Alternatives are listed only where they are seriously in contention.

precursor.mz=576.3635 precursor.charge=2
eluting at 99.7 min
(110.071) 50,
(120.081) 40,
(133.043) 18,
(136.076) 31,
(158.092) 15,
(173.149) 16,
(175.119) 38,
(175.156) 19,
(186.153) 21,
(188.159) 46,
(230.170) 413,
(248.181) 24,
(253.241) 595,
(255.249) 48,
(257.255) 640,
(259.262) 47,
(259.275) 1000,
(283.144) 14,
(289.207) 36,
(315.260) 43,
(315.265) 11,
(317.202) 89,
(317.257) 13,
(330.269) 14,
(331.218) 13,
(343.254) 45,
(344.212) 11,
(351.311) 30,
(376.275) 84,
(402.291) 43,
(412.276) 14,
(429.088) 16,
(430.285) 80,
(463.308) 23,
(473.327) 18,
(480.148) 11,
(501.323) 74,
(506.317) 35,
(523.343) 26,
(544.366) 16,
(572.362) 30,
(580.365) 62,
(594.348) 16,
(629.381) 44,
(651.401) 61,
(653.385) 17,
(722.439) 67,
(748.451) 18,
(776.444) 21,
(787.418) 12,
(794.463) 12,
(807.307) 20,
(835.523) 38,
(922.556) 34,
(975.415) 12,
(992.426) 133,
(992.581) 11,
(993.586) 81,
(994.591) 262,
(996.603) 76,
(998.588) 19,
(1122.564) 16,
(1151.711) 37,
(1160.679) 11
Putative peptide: [TMT6plex]-SIAAGFK[TMT6plex] - 99%
Modified residues: a TMT 6/10/11-plex tag on the N-terminus and a TMT 6/10/11-plex tag on K7; Chemical formula: C48[13C]8H92N10[15N]2O13; Calculated monoisotopic mass: 1150.7116 Da; Error: +0.7 ppm; Bonds covered: 6 of 6; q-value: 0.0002; Source protein: Dysbindin (MGAL_10B017913, A0A8B6DKF9); Residues: 6-12; Precursor neutral mass: 1150.712 Da
Fragment ions:
y1+	376.275
y2+	523.343
y3+	580.365
y4+	651.401
y5+	722.439
y6+	835.523
b1+	317.202
b2+	430.285
b3+	501.323
b4+	572.362
b5+	629.381
b6+	776.444
y2-NH3+	506.317
b2-H2O+	412.276
a1+	289.207
a2+	402.291
a3+	473.327
a4+	544.366
a6+	748.451
precursor+	1151.711
imm F	120.081
whole tag	230.170

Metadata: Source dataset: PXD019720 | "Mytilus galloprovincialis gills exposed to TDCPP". The sample derives from Mytilus galloprovincialis. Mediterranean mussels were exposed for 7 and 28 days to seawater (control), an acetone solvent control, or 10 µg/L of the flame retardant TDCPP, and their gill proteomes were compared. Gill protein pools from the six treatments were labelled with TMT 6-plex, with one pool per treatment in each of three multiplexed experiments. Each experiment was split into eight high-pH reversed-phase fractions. Recorded for this sample: run type: fraction series; material: gills; mixed conditions: control, solvent control (acetone) and TDCPP 10 µg/L at 7 and 28 days; extract: high pH reversed-phase peptide fraction; fraction: fraction 7. The proteins had been digested by trypsin. Mass spectrometer: LTQ Orbitrap Elite.